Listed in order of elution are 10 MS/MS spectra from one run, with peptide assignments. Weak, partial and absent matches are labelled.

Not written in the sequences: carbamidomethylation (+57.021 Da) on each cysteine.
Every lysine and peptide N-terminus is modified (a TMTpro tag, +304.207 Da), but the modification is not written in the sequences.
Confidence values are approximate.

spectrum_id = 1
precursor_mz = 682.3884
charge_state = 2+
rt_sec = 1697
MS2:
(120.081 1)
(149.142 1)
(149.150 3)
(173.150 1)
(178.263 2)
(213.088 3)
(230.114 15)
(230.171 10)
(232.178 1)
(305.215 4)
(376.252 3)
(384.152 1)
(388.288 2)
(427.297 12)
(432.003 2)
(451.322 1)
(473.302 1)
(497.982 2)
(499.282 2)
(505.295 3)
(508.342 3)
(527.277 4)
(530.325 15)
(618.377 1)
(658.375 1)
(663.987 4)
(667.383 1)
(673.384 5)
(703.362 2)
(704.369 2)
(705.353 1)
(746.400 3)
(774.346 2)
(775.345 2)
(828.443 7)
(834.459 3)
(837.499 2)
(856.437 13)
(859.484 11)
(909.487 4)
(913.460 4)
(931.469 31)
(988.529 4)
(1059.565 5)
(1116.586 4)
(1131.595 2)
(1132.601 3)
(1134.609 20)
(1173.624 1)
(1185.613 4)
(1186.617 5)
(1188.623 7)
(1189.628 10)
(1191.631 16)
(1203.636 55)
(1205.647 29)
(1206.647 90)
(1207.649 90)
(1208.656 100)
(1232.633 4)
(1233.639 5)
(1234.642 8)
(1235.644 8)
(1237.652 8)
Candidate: no confident match
Neutral mass: 1362.762 Da

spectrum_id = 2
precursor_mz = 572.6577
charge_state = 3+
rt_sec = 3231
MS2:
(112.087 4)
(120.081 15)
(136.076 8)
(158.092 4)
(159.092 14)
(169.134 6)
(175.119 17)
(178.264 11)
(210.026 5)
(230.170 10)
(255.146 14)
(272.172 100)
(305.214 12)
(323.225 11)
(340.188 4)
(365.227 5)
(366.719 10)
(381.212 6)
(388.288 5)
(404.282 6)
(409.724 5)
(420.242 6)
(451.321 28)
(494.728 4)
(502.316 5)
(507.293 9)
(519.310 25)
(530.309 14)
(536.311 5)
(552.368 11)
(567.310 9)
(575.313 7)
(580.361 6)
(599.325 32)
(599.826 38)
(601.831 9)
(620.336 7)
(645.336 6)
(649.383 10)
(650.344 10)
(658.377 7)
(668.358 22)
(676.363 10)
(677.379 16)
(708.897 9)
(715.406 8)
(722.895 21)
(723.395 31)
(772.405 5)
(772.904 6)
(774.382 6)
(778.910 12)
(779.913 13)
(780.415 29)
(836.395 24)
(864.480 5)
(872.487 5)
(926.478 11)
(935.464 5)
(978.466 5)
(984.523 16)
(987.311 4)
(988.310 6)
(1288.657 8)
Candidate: unidentified
Neutral mass: 1714.951 Da

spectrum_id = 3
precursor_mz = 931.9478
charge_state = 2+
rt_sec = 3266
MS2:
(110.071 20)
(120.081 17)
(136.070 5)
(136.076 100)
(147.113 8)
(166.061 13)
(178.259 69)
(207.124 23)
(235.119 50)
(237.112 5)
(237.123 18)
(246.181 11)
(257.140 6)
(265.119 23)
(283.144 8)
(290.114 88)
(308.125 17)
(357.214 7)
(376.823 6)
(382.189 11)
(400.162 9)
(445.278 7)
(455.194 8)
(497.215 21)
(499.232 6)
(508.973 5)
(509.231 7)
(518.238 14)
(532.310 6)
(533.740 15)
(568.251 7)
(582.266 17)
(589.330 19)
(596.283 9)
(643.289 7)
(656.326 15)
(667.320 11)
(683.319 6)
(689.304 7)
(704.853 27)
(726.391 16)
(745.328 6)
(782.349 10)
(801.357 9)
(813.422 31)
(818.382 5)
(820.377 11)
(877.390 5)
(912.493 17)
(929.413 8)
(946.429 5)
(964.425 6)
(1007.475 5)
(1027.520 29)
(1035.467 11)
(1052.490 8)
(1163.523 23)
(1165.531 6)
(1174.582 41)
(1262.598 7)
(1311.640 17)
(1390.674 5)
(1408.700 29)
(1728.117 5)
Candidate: unknown
Neutral mass: 1861.881 Da

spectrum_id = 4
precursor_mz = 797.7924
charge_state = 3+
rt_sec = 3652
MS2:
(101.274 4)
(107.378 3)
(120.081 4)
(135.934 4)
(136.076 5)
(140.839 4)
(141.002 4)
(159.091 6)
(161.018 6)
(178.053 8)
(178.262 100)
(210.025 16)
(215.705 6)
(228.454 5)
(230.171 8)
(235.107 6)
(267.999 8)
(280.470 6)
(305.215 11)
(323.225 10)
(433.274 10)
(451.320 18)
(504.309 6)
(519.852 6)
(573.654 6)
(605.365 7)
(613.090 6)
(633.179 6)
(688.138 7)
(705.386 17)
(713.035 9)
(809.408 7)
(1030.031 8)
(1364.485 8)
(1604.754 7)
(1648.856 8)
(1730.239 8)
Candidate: no reliable match
Neutral mass: 2390.355 Da

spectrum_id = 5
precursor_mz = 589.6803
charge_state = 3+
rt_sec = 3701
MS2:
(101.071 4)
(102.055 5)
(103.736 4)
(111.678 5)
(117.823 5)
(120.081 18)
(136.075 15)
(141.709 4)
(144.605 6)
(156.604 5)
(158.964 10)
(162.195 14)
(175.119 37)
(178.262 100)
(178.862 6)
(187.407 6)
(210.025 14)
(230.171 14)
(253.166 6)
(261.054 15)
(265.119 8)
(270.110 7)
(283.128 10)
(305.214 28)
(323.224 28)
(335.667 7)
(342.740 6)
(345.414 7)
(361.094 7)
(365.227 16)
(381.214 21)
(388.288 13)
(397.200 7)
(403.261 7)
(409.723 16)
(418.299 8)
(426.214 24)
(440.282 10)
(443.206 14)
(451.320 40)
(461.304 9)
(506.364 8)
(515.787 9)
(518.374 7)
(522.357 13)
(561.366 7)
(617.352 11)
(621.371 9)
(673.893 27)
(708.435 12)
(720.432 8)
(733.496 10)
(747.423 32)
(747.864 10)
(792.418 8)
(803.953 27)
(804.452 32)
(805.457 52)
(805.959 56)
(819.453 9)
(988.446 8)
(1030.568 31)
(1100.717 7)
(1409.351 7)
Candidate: YLRPPNTSLFVR (70%); alternatively other (30%)
Neutral mass: 1766.019 Da
What each peak is: 120.081: imm. F | 136.075: imm. Y | 175.119: y1 | 305.214: intact tag | 440.282: a1 | 515.787: y9(2+) | 617.352: b8(2+) | 621.371: y5 | 673.893: b9(2+) | 720.432: b3-NH3 | 747.423: b10(2+) | 1030.568: y9

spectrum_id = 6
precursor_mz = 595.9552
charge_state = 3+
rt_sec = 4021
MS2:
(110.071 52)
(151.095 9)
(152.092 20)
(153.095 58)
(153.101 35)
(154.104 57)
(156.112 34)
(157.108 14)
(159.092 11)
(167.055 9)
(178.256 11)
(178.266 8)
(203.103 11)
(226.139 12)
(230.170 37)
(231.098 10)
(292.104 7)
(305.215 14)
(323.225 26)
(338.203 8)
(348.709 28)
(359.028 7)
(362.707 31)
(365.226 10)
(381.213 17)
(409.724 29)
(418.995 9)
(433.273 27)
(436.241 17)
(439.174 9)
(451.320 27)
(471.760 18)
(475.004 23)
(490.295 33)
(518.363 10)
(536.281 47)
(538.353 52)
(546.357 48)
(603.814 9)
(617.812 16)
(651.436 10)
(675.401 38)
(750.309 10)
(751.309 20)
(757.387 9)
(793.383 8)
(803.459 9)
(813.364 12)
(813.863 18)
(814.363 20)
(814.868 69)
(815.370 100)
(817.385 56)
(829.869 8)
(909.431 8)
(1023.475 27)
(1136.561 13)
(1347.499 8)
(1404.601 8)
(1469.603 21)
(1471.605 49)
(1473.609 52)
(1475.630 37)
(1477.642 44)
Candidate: not identified
Neutral mass: 1784.844 Da

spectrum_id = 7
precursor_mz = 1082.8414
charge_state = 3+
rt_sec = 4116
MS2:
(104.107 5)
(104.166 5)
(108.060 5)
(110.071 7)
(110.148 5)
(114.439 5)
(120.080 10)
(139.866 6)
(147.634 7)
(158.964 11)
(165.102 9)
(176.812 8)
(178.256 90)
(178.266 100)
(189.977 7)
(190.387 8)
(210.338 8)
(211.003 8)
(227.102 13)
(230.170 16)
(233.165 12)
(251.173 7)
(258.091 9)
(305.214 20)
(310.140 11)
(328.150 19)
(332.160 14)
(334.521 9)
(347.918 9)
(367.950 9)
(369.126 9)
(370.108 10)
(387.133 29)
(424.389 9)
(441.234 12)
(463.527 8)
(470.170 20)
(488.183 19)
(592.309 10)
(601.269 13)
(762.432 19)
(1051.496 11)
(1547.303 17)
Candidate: no confident match
Neutral mass: 3245.502 Da

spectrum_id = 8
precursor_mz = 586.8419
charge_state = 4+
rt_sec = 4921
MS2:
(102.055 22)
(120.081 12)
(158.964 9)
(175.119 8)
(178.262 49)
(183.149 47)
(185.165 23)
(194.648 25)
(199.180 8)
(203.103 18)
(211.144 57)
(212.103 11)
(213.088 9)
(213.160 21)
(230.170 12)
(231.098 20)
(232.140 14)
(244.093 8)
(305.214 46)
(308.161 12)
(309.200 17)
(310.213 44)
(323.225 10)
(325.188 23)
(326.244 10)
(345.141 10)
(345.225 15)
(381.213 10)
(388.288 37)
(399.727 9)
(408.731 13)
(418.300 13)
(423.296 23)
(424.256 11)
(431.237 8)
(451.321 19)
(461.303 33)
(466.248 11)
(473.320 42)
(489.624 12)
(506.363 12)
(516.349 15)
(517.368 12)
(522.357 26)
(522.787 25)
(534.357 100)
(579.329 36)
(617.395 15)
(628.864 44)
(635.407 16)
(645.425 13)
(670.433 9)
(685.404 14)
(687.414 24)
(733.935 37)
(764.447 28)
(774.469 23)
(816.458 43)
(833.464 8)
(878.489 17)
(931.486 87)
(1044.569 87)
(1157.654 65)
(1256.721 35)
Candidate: unassigned
Neutral mass: 2343.338 Da

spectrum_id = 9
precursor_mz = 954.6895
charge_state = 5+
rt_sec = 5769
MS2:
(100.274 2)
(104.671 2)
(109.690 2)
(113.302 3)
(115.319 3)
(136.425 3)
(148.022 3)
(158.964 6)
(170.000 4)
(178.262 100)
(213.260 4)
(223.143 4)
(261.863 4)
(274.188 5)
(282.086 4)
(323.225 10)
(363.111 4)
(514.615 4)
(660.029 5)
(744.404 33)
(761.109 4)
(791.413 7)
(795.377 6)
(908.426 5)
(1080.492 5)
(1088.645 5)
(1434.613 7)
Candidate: unknown
Neutral mass: 4768.411 Da

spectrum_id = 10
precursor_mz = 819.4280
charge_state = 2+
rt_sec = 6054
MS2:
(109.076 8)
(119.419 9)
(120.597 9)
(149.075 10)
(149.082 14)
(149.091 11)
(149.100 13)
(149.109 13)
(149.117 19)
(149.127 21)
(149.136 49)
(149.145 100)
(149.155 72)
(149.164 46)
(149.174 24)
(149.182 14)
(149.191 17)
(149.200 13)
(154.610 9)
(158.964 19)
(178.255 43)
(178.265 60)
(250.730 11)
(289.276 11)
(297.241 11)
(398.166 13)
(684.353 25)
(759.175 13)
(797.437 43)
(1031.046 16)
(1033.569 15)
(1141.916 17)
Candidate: no peptide assigned
Neutral mass: 1636.841 Da

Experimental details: The sample originates from Mus musculus. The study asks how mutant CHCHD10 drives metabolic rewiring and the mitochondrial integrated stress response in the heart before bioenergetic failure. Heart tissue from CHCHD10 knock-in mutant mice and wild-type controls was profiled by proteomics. Recorded for this sample: material: heart. Proteins were subjected to digestion with trypsin. The fragmentation method was HCD, and the measurements were made on Orbitrap Fusion Lumos.